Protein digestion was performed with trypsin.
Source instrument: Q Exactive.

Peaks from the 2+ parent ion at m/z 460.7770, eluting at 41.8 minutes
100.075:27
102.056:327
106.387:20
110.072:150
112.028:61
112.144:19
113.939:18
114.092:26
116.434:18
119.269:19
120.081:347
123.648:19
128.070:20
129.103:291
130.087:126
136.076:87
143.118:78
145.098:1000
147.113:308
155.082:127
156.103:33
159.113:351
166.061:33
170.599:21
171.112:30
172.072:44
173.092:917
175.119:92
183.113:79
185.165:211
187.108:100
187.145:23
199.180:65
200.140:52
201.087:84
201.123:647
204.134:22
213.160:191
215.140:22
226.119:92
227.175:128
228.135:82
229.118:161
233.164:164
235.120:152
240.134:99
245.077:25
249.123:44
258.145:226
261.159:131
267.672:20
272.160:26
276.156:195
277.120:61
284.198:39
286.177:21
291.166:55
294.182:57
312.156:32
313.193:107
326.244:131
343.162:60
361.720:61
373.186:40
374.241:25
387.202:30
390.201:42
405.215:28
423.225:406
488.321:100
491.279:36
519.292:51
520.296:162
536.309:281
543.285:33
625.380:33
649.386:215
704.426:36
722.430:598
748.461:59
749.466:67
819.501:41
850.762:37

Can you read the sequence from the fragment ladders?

The 2+ precursor at m/z 460.7770 corresponds to a neutral mass of 919.539 Da.

The y ladder begins at 19.018 (water plus a proton) and is read from the C-terminus:
y1 147.113: +128.095 = K
y2 276.156: +129.043 = E
y3 423.225: +147.069 = F
y4 536.309: +113.084 = L/I
y5 649.386: +113.077 = L/I
y6 748.461: +99.075 = V
y7 819.501: +71.040 = A
Subtracting the last y ion from MH+: 101.05 = T

b ions in order from the N-terminus, measured from a proton (1.007):
b2 173.092: +172.085 = tentatively A + T, order unknown
b3 272.160: +99.068 = V

The match is TAVILFEK (calculated mass 919.538 Da). The mass differences alone cannot distinguish L from I.

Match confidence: 99%
Marked peaks: y(1) 147.113; y(2) 276.156; y(3) 423.225; y(4) 536.309; y(5) 649.386; y(6) 748.461; y(7) 819.501; b(2) 173.092; b(3) 272.160; y(1)-18 129.103; y(1)-17 130.087; y(2)-18 258.145; y(3)-18 405.215; b(2)-18 155.082; a(2) 145.098; internal-AV-28 143.118; internal-AV 171.112; internal-VI-28 185.165; internal-IL-28 199.180; internal-VI 213.160; internal-IL 227.175; internal-LF-28 233.164; internal-FE-28 249.123; internal-LF 261.159; internal-FE 277.120; internal-AVI 284.198; internal-VIL 326.244; internal-ILF 374.241; internal-LFE 390.201; immonium E 102.056; immonium F 120.081